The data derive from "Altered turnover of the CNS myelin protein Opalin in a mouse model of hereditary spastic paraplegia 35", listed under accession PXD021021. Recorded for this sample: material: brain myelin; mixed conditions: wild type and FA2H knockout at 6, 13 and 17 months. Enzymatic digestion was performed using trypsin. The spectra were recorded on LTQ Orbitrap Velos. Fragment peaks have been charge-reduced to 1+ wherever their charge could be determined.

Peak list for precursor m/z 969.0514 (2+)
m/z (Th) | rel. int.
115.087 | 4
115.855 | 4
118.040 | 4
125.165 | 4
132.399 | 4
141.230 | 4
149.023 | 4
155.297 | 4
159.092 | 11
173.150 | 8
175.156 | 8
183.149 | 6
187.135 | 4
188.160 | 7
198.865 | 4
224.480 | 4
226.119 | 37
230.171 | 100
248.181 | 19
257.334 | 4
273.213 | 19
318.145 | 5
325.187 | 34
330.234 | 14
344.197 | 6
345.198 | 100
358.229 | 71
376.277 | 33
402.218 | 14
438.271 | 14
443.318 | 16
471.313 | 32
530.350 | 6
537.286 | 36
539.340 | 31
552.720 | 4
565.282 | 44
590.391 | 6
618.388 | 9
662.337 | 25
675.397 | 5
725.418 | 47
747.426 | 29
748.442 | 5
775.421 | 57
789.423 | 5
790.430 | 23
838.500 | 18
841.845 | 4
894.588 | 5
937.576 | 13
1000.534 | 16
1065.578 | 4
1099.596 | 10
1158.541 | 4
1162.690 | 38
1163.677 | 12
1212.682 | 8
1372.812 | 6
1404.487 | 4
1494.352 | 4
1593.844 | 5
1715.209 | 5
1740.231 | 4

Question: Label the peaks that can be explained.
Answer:
376.277: y1 +K[TMT6plex]
539.340: y2 +Y
725.418: y3 +W
838.500: y4 +L
937.576: y5 +V
1162.690: y7 +PQ
1372.812: y9 +PI
345.198: b1 +[TMT6plex]-N[Deamidated]
402.218: b2 +G
565.282: b3 +Y
662.337: b4 +P
775.421: b5 +I
1000.534: b7 +PQ
1099.596: b8 +V
1212.682: b9 +L
537.286: a3
747.426: a5
226.119: PQ internal
318.145: GYP internal
325.187: PQV internal
438.271: IPQV internal
159.092: immonium W
230.171: intact tag

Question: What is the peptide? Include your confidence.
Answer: {"[TMT6plex]-N[Deamidated]GYPIPQVLWYK[TMT6plex]": "99%"}

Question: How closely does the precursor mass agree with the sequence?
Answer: m/z calculated: 969.0505. Resulting error: +0.9 ppm.